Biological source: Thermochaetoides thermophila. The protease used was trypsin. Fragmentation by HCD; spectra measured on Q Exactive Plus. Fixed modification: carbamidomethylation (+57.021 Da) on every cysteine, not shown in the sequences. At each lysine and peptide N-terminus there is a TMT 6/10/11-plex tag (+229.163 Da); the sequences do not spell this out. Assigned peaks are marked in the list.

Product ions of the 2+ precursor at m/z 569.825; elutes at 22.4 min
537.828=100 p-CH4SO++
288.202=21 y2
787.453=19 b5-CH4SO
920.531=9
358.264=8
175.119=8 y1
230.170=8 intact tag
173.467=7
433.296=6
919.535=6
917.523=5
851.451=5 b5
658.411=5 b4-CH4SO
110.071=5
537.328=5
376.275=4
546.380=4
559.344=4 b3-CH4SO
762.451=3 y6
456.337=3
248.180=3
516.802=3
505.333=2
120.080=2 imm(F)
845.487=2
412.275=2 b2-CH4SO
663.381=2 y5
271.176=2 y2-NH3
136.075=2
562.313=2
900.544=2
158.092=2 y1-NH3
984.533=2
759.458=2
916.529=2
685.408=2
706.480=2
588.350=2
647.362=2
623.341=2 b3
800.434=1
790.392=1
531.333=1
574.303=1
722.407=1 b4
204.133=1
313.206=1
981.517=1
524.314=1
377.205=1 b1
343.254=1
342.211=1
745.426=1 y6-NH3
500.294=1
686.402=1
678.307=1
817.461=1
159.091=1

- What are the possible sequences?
  #1 M(ox)VFVELR, secure